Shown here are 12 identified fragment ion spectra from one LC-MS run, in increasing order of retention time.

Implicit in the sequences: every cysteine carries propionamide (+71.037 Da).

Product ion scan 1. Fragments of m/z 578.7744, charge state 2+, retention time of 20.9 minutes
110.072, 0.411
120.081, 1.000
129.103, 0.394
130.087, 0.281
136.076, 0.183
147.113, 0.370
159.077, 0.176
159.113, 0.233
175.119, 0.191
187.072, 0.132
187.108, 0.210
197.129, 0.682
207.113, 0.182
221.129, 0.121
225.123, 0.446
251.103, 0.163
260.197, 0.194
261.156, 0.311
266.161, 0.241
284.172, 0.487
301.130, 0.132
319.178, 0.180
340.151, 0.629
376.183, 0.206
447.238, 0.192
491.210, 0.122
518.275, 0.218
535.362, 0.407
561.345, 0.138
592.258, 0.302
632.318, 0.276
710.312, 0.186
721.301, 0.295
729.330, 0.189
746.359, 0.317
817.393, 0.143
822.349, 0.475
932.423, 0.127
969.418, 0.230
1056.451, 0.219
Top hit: (pyro)-QLDANNAYHK 99%
Chemical formula: C50H73N15O17
Calculated monoisotopic mass: 1155.5309 Da
Measured neutral mass: 1155.534 Da
Order not shown by the fragments: Q1-L2
Ions assigned: 197.129 is a2 | 340.151 is b3 | 284.172 is y2 | 225.123 is b2 | 110.072 is imm. H | 129.103 is y1-H2O | 147.113 is y1 | 746.359 is y6 | 130.087 is y1-NH3 | 632.318 is y5 | 266.161 is y2-H2O | 518.275 is y4 | 447.238 is y3 | 729.330 is y6-NH3 | 710.312 is b7 | 136.076 is imm. Y | 207.113 is b2-H2O | 159.077 is internal DA-CO | 817.393 is y7 | 187.072 is internal DA | 301.130 is internal YH | 932.423 is y8

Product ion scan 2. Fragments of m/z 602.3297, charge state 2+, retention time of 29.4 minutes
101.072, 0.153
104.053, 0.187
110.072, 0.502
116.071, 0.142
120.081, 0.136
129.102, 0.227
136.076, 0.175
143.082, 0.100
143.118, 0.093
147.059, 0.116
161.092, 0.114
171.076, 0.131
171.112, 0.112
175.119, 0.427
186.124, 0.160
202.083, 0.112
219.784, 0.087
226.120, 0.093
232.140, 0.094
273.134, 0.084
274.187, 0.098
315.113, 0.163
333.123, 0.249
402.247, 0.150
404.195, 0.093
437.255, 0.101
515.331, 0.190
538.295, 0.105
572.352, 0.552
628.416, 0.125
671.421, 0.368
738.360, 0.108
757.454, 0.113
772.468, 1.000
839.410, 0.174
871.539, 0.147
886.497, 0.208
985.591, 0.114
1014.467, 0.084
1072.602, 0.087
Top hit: MSNVTVGAGLVR 99%
Chemical formula: C50H90N16O16S
Calculated monoisotopic mass: 1202.6441 Da
Measured neutral mass: 1202.645 Da
Order not shown by the fragments: M1-N3, A8-L10
Ions assigned: 772.468 is y8 | 572.352 is y6 | 175.119 is y1 | 671.421 is y7 | 333.123 is b3 | 515.331 is y5 | 104.053 is imm. M | 315.113 is b3-H2O | 871.539 is y9 | 171.112 is internal GL | 202.083 is internal SN | 274.187 is y2 | 143.118 is internal GL-CO

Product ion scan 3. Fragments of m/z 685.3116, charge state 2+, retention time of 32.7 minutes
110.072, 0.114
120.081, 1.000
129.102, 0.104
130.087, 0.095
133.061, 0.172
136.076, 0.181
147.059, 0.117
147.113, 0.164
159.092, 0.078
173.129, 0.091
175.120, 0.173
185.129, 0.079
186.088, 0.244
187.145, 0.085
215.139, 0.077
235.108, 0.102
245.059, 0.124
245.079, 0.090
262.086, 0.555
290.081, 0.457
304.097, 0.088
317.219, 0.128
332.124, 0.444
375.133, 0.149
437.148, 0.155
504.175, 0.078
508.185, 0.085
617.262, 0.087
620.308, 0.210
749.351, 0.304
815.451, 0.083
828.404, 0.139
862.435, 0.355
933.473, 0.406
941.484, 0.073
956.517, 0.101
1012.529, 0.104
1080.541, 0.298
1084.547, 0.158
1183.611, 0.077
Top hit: DCFALECEAVK 99%
Chemical formula: C58H92N14O20S2
Calculated monoisotopic mass: 1368.6054 Da
Measured neutral mass: 1368.609 Da
Order not shown by the fragments: D1-C2, C7-E8, A9-V10
Ions assigned: 120.081 is imm. F | 262.086 is a2 | 290.081 is b2 | 933.473 is y8 | 862.435 is y7 | 749.351 is y6 | 1080.541 is y9 | 620.308 is y5 | 147.113 is y1 | 437.148 is b3 | 375.133 is internal CEA | 317.219 is y3 | 129.102 is y1-H2O | 130.087 is y1-NH3 | 304.097 is internal EC | 508.185 is b4 | 185.129 is internal AL | 504.175 is internal ECEA

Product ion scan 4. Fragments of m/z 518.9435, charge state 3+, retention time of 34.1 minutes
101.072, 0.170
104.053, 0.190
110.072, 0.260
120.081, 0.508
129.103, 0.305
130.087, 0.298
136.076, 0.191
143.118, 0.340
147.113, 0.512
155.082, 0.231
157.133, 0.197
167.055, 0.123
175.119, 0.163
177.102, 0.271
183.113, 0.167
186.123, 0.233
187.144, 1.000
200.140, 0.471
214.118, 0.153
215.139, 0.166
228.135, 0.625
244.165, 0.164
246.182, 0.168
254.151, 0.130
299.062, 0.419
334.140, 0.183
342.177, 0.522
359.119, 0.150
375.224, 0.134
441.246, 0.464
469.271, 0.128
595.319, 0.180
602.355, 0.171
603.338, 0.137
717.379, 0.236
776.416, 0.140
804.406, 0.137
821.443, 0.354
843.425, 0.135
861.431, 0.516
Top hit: NLNVPGVGSDQDLVK 99%
Chemical formula: C66H111N19O24
Calculated monoisotopic mass: 1553.8049 Da
Measured neutral mass: 1553.809 Da
Order not shown by the fragments: N1-L2, P5-G6, Q11-L13
Ions assigned: 228.135 is b2 | 342.177 is b3 | 861.431 is y8 | 147.113 is y1 | 200.140 is a2 | 441.246 is b4 | 129.103 is y1-H2O | 130.087 is y1-NH3 | 717.379 is y6 | 186.123 is internal NV-CO | 155.082 is internal PG | 595.319 is b6 | 602.355 is y5 | 101.072 is imm. Q | 246.182 is y2 | 214.118 is internal NV | 359.119 is internal DQD | 804.406 is y7 | 843.425 is y8-H2O | 254.151 is internal VPG

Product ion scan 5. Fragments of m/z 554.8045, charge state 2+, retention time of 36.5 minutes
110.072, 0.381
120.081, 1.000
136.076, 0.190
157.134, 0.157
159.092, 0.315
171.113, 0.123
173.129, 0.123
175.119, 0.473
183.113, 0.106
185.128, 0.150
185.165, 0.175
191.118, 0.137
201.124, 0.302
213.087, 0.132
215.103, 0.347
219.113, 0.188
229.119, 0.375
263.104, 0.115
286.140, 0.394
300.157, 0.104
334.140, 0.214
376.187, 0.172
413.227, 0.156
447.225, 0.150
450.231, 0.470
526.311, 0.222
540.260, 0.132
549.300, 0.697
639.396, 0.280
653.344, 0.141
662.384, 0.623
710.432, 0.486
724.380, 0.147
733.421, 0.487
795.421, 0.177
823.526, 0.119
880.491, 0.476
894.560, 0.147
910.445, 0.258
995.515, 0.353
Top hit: IDFALVSSTR 99%
Chemical formula: C49H81N13O16
Calculated monoisotopic mass: 1107.5924 Da
Measured neutral mass: 1107.594 Da
Order not shown by the fragments: S7-T9
Ions assigned: 120.081 is imm. F | 549.300 is y5 | 662.384 is y6 | 733.421 is y7 | 880.491 is y8 | 175.119 is y1 | 450.231 is y4 | 229.119 is b2 | 995.515 is y9 | 201.124 is a2 | 334.140 is internal DFA | 219.113 is internal FA | 376.187 is b3 | 157.134 is internal AL-CO | 447.225 is b4 | 185.128 is internal AL | 191.118 is internal FA-CO | 263.104 is internal DF
Probable second peptide in the scan: TPDAALSFMR, 2+, precursor 554.78. Ions: 540.260 is y4 | 653.344 is y5 | 724.380 is y6 | 795.421 is y7 | 910.445 is y8

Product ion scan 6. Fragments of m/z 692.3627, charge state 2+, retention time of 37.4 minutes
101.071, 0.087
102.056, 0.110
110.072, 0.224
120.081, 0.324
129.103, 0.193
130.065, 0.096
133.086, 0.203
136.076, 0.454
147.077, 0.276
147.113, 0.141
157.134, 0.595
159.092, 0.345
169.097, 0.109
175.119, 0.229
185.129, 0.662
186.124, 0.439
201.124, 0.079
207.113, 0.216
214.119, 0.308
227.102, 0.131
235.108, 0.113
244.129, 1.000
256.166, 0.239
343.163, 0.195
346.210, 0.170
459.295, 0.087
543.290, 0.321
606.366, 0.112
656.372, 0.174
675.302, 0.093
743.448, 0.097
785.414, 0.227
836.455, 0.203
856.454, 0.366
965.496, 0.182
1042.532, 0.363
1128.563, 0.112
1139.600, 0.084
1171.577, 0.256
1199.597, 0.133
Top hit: ALAYETEFLAQK 99%
Chemical formula: C64H98N14O20
Calculated monoisotopic mass: 1382.7082 Da
Measured neutral mass: 1382.711 Da
Order not shown by the fragments: A1-L2, T6-E7, A10-Q11
Ions assigned: 185.129 is b2 | 157.134 is a2 | 136.076 is imm. Y | 120.081 is imm. F | 256.166 is b3 | 836.455 is y7 | 129.103 is y1-H2O | 965.496 is y8 | 346.210 is y3 | 147.113 is y1 | 1199.597 is y10 | 606.366 is y5 | 1128.563 is y9 | 102.056 is imm. E | 101.071 is imm. Q | 459.295 is y4
Probable second peptide in the scan: NVEWAELPEAAR, 2+, precursor 692.85. Ions: 175.119 is y1 | 214.119 is b2 | 343.163 is b3 | 543.290 is y5 | 656.372 is y6 | 785.414 is y7 | 856.454 is y8 | 1042.532 is y9 | 1171.577 is y10

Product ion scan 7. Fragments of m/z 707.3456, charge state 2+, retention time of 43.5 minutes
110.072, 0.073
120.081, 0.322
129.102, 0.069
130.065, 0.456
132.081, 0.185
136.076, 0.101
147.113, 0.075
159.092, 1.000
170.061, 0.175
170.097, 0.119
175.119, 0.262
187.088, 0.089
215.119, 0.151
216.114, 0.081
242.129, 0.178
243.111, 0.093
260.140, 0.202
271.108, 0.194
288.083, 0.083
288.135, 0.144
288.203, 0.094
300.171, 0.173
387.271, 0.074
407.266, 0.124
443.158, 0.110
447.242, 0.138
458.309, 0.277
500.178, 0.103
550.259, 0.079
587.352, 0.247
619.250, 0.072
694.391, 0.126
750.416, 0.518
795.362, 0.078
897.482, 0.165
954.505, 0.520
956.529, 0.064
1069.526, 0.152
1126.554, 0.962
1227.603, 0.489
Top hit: WTGDGFYEAVIR 99%
Chemical formula: C66H92N16O19
Calculated monoisotopic mass: 1412.6725 Da
Measured neutral mass: 1412.677 Da
Order not shown by the fragments: none
Ions assigned: 159.092 is imm. W | 1126.554 is y10 | 954.505 is y8 | 750.416 is y6 | 1227.603 is y11 | 120.081 is imm. F | 458.309 is y4 | 175.119 is y1 | 587.352 is y5 | 260.140 is a2 | 897.482 is y7 | 1069.526 is y9 | 288.135 is b2 | 136.076 is imm. Y | 288.203 is y2 | 387.271 is y3

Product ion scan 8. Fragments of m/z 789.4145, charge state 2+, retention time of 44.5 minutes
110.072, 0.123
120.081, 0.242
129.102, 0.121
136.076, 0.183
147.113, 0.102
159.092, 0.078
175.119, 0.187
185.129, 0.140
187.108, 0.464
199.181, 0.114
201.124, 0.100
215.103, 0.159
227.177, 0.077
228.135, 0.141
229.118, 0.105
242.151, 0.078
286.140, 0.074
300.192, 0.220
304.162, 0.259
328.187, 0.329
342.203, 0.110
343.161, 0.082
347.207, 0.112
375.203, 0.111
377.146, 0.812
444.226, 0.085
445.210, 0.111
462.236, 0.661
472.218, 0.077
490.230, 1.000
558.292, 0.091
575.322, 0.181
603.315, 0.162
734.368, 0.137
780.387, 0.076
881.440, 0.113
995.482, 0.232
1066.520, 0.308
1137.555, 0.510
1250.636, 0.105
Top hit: VDLIAANFTITDER 99%
Chemical formula: C69H112N18O24
Calculated monoisotopic mass: 1576.8097 Da
Measured neutral mass: 1576.814 Da
Order not shown by the fragments: V1-D2, T9-D12
Ions assigned: 1137.555 is y10 | 187.108 is a2 | 328.187 is b3 | 1066.520 is y9 | 304.162 is y2 | 120.081 is imm. F | 995.482 is y8 | 300.192 is a3 | 175.119 is y1 | 215.103 is b2 | 734.368 is y6 | 881.440 is y7 | 342.203 is internal DLI | 1250.636 is y11

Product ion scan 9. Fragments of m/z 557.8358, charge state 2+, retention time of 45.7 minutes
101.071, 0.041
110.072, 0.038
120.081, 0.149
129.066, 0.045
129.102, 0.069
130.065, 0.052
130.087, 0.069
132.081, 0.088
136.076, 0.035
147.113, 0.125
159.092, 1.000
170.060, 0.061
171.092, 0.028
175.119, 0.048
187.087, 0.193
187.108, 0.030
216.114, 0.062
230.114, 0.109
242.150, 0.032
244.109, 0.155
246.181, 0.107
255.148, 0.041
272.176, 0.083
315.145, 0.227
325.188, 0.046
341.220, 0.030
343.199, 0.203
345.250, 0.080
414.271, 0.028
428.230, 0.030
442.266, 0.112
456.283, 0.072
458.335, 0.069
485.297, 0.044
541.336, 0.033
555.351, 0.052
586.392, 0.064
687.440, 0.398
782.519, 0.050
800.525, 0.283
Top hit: AGWLTQLVVK 99%
Chemical formula: C53H87N13O13
Calculated monoisotopic mass: 1113.6546 Da
Measured neutral mass: 1113.657 Da
Order not shown by the fragments: A1-G2
Ions assigned: 159.092 is imm. W | 687.440 is y6 | 800.525 is y7 | 315.145 is b3 | 343.199 is internal LTQ | 244.109 is internal GW | 147.113 is y1 | 442.266 is internal TQLV | 230.114 is internal TQ | 246.181 is y2 | 345.250 is y3 | 456.283 is internal LTQL | 129.102 is y1-H2O | 458.335 is y4 | 130.087 is y1-NH3 | 586.392 is y5 | 216.114 is internal GW-CO | 782.519 is y7-H2O | 325.188 is internal LTQ-H2O | 129.066 is b2 | 485.297 is y8-NH3 2+ | 101.071 is a2 | 242.150 is internal QL | 341.220 is internal QLV | 428.230 is b4

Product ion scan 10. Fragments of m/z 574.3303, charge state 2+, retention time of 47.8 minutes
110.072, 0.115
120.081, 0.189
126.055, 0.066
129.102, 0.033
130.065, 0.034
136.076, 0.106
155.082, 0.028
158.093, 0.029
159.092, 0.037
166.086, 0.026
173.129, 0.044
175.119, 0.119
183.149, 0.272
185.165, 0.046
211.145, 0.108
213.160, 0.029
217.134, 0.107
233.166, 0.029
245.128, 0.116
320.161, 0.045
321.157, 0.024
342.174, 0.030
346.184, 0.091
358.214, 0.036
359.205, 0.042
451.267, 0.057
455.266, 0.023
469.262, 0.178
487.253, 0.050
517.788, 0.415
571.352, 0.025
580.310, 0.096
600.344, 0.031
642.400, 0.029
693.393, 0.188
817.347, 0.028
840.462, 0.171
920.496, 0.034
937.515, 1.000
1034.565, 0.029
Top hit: LPPFIELYR 99%
Chemical formula: C57H86N12O13
Calculated monoisotopic mass: 1146.6437 Da
Measured neutral mass: 1146.646 Da
Order not shown by the fragments: L7-Y8
Ions assigned: 937.515 is y7 | 517.788 is y8 2+ | 183.149 is a2 | 120.081 is imm. F | 693.393 is y5 | 469.262 is y7 2+ | 840.462 is y6 | 175.119 is y1 | 245.128 is internal PF | 211.145 is b2 | 217.134 is internal PF-CO | 136.076 is imm. Y | 580.310 is y4 | 451.267 is y3 | 487.253 is internal PFIE | 358.214 is internal PFI | 920.496 is y7-NH3 | 600.344 is internal PFIEL | 1034.565 is y8 | 158.093 is y1-NH3 | 321.157 is y2-NH3 | 455.266 is b4

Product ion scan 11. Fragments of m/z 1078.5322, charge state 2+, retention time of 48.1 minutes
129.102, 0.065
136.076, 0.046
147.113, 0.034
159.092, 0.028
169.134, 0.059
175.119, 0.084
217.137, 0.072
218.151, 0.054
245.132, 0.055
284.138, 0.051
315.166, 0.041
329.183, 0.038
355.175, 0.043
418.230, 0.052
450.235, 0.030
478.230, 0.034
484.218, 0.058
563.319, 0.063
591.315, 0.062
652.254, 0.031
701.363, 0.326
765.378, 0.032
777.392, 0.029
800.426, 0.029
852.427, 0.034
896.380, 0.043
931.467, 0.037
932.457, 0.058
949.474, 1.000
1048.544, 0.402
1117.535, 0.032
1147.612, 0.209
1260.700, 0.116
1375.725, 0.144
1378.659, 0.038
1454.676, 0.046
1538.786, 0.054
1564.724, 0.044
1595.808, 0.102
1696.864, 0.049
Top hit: LMAGSTGYDLVVPSSNFLER 90%
Chemical formula: C95H150N24O31S
Calculated monoisotopic mass: 2155.0620 Da
Measured neutral mass: 2155.050 Da
Order not shown by the fragments: L1-M2, A3-S5, S14-E19
Ions assigned: 949.474 is y8 | 1048.544 is y9 | 1147.612 is y10 | 1375.725 is y12 | 1260.700 is y11 | 1595.808 is y14 | 175.119 is y1 | 217.137 is a2 | 932.457 is y8-NH3 | 245.132 is b2 | 1538.786 is y13 | 1696.864 is y15 | 136.076 is imm. Y | 896.380 is b9 | 931.467 is y8-H2O | 852.427 is y7

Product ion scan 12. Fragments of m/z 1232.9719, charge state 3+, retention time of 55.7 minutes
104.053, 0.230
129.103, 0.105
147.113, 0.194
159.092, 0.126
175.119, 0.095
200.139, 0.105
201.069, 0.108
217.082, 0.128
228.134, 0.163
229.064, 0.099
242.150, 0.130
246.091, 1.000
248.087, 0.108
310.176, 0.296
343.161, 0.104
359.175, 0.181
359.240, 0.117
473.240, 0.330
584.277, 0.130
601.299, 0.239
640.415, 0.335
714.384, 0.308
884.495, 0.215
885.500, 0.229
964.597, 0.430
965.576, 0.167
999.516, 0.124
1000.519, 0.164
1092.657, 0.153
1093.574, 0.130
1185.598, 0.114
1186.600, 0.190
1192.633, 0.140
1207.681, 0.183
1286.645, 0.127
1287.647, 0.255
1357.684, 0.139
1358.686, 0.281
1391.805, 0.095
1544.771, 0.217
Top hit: AIDHSLSQLQVGEEAQGWVQEALDQPLNPALIAR 90%
Chemical formula: C162H258N46O53
Calculated monoisotopic mass: 3695.8907 Da
Measured neutral mass: 3695.894 Da
Order not shown by the fragments: A1-Q10, G12-E21, A22-L23, P26-N28, P29-L31, I32-A33
Ions assigned: 964.597 is y9 | 640.415 is y6 | 1207.681 is y11 | 1092.657 is y10 | 1192.633 is b11 | 1093.574 is b10 | 159.092 is imm. W | 359.240 is y3 | 1391.805 is y13 | 175.119 is y1
Probable second peptide in the scan: MNIDTDTQWATWDGILQYYK, 2+, precursor 1231.58. Ions: 147.113 is y1 | 246.091 is b2 | 310.176 is y2 | 359.175 is b3 | 473.240 is y3 | 601.299 is y4 | 714.384 is y5 | 999.516 is y8 | 1185.598 is y9 | 1286.645 is y10 | 1357.684 is y11

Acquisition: For digestion, trypsin was used. Source instrument: Q Exactive.